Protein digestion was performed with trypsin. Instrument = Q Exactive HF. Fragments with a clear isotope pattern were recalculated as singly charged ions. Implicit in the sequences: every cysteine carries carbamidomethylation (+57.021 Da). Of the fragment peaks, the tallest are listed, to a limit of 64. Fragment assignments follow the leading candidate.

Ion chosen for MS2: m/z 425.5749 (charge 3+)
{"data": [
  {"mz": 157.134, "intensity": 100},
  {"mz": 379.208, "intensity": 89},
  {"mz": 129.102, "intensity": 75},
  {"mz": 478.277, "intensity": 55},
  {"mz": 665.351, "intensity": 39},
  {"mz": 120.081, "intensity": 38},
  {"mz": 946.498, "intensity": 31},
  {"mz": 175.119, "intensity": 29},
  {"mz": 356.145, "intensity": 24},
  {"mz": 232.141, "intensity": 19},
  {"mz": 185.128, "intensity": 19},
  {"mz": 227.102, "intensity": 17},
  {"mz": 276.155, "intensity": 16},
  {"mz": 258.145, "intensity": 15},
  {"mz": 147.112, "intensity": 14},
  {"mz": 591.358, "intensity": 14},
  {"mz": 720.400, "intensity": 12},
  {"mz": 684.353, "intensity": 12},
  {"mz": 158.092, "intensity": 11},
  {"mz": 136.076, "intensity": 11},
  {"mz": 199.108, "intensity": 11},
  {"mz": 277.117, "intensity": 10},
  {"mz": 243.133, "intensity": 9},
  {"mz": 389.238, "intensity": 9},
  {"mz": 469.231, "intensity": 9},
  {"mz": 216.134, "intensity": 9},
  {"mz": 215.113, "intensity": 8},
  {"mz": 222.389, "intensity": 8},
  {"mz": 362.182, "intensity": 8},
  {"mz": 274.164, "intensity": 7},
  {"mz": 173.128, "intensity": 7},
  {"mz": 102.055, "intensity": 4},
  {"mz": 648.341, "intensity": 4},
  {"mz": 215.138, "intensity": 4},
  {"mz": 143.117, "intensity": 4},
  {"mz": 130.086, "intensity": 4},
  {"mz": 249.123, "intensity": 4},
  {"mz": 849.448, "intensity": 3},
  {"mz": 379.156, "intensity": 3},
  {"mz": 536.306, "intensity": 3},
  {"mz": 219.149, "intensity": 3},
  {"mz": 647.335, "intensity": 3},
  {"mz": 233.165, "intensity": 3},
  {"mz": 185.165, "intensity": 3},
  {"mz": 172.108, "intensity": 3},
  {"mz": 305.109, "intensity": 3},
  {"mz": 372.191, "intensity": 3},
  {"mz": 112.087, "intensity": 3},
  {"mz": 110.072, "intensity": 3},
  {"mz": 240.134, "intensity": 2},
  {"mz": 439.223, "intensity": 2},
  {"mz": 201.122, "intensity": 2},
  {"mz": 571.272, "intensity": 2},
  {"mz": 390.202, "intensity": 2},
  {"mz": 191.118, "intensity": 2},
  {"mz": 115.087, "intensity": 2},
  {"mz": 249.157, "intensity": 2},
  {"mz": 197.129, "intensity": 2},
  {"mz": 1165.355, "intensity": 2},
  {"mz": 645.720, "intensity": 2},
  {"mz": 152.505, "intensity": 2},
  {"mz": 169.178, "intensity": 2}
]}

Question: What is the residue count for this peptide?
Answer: Peptide length = 11 residues.

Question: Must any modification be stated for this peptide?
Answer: No modification to report.

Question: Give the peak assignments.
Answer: 175.119 [y1 +R]; 232.141 [y2 +G]; 379.208 [y3 +F]; 478.277 [y4 +V]; 591.358 [y5 +L]; 720.400 [y6 +E]; 849.448 [y7 +E]; 946.498 [y8 +P]; 201.122 [b2 +LS]; 684.353 [b6]; 158.092 [y1-NH3]; 215.113 [y2-NH3]; 362.182 [y3-NH3]; 173.128 [a2]; 199.108 [internal PE-CO]; 215.138 [internal EL-CO]; 216.134 [internal SK]; 227.102 [internal PE]; 243.133 [internal EL]; 356.145 [internal PEE]; 469.231 [internal PEEL]; 102.055 [imm. E]; 112.087 [imm. R-NH3]; 120.081 [imm. F]

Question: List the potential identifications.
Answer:
* LSKPEELVFGR (confidence 0.99)

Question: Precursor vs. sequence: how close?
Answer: The expected m/z is 425.5750, making the error -0.1 ppm.

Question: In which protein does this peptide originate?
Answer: Branched-chain-amino-acid aminotransferase (BJF96_g2961, A0A2J8DJJ2), residues 65 to 75.

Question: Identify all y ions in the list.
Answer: y1, y2, y3, y4, y5, y6, y7 and y8.

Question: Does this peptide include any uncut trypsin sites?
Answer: Missed cleavages: none.